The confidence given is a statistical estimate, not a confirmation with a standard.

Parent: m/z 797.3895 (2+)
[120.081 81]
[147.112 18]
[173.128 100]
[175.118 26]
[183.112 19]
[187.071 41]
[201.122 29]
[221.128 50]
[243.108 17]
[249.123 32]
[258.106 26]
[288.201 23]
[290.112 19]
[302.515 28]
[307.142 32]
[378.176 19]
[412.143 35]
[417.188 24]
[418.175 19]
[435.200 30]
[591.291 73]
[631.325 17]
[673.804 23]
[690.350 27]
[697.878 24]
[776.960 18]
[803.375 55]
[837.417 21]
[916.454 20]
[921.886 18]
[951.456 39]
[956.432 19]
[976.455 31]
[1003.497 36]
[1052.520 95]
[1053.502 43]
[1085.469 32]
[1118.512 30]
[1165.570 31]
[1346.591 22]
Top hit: DAAGNITNFVGVQC[Carbamidomethyl]K
Estimated confidence: 0.99
Modified residues: carbamidomethylation on C14; Molecular formula: C67H108N20O23S; Error: +1.7 ppm; Share of listed intensity explained: 48%; Backbone bonds with an ion: 10 of 14; Protein's organism: Craspedostauros australis; Residues the ladder does not order: D1-A2, G4-I6, G11-V12
Annotated peaks:
- 1052.52: y9
- 120.08: imm(F)
- 591.29: y5
- 187.07: b2
- 951.46: y8
- 1003.50: b10
- 412.14: b5-NH3
- 307.14: y2
- 435.20: y3
- 690.35: y6
- 258.11: b3
- 417.19: y3-H2O
- 837.42: y7
- 418.18: y3-NH3
- 290.11: y2-NH3
- 147.11: y1
- 631.33: y11-H2O++
- 243.11: AGN internal

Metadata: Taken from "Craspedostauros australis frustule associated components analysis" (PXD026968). The analysed material came from Craspedostauros australis. The sample: material: frustule (cell wall) extract. Digestion: trypsin. Instrument of acquisition: Q Exactive HF.